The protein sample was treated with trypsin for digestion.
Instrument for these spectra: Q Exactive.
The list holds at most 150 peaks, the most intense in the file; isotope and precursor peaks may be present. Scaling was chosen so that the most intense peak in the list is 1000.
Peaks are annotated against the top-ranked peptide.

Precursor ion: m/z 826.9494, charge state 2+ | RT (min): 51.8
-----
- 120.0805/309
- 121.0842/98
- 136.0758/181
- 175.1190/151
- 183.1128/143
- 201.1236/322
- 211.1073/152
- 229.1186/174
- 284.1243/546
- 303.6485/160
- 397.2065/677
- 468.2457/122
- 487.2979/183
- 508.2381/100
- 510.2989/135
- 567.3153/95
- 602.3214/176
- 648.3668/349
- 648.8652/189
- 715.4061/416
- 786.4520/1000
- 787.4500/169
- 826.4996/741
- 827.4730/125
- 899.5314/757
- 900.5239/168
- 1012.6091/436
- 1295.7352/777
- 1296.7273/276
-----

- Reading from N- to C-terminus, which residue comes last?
  It is arginine (R).

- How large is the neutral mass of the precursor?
  It comes to 1651.884 Da, via (m/z − 1.00728) × 2.

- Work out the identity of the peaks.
  y1 at 175.1190; y5 at 487.2979; y6 at 602.3214; y7 at 715.4061; y8 at 786.4520; y9 at 899.5314; y10 at 1012.6091; y13 at 1295.7352; y13++ at 648.3668; b2 at 229.1186; b2-H2O at 211.1073; a2 at 201.1236; internal-EPG at 284.1243; internal-PGEL at 397.2065; y13++ isotope at 648.8652; y8 isotope at 787.4500; y13 isotope at 1296.7273

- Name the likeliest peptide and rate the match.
  EVEPGELIAIDAAGLR, 99%